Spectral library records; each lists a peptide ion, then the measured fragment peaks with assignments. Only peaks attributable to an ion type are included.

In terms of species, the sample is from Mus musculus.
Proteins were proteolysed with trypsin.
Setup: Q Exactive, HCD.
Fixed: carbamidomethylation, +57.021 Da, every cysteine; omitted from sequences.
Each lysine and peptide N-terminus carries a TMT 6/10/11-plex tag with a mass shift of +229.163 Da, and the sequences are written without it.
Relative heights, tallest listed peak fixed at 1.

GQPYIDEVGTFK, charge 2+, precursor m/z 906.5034
120.081   0.037 <imm(F)> / 136.076   0.066 <imm(Y)> / 230.171   1.000 <intact tag> / 233.129   0.105 <int. PY-CO> / 259.197   0.159 <a1> / 261.124   0.106 <int. PY>
287.192   0.614 <b1> / 376.276   0.427 <y1> / 387.256   0.580 <a2> / 415.251   0.751 <b2> / 489.235   0.060 <int. PYID> / 512.305   0.056 <b3>
523.345   0.209 <y2> / 624.393   0.089 <y3> / 647.372   0.153 <a4> / 675.367   0.197 <b4> / 681.414   0.295 <y4> / 760.457   0.058 <a5>
780.482   0.121 <y5> / 788.451   0.080 <b5> / 891.515   0.060 <y6-H2O> / 897.993   0.037 <precursor-NH3(2+)> / 903.478   0.233 <b6> / 909.525   0.153 <y6>
1024.554   0.096 <y7> / 1032.521   0.104 <b7> / 1397.754   0.076 <y10>
Estimated probability: 0.99

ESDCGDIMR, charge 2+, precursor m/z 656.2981
158.092   0.186 <y1-NH3> / 175.119   0.945 <y1> / 230.170   0.643 <intact tag> / 289.133   0.227 <y2-NH3> / 331.219   0.286 <a1> / 359.214   0.254 <b1>
419.244   0.820 <y3> / 561.272   0.435 <b3> / 751.323   0.331 <y6> / 893.351   1.000 <b6>
Estimated probability: 0.90

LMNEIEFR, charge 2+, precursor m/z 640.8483
102.056   0.100 <imm(E)> / 112.087   0.102 <imm(R-NH3)> / 120.081   0.355 <imm(F)> / 157.109   0.052 <y1-H2O> / 158.093   0.283 <y1-NH3> / 175.119   0.581 <y1>
230.171   0.851 <intact tag> / 244.093   0.072 <int. NE> / 246.091   0.063 <int. MN> / 305.161   0.209 <y2-NH3> / 315.260   0.199 <a1> / 322.188   1.000 <y2>
343.255   0.354 <b1> / 375.133   0.082 <int. MNE> / 474.295   0.203 <b2> / 564.315   0.159 <y4> / 588.339   0.276 <b3> / 689.386   0.184 <a4>
717.381   0.643 <b4> / 802.470   0.064 <a5> / 807.400   0.052 <y6> / 830.466   0.181 <b5> / 931.515   0.049 <a6> / 938.441   0.108 <y7>
959.508   0.193 <b6>
Estimated probability: 0.99

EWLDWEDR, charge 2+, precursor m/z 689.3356
102.055   0.036 <imm(E)> / 112.087   0.090 <imm(R-NH3)> / 157.109   0.049 <y1-H2O> / 158.093   0.185 <y1-NH3> / 159.092   0.295 <imm(W)> / 175.119   1.000 <y1>
230.170   0.454 <intact tag> / 273.119   0.120 <y2-NH3> / 290.146   0.533 <y2> / 331.218   0.250 <a1> / 359.213   0.509 <b1> / 415.197   0.037 <int. WLD>
517.298   0.100 <a2> / 545.293   0.261 <b2> / 588.240   0.056 <y4-NH3> / 605.268   0.628 <y4> / 630.381   0.054 <a3> / 658.375   0.133 <b3>
773.403   0.667 <b4> / 833.378   0.043 <y6> / 931.483   0.039 <a5> / 959.478   0.057 <b5> / 1019.458   0.092 <y7> / 1088.525   0.034 <b6>
1203.546   0.048 <b7>
Estimated probability: 0.99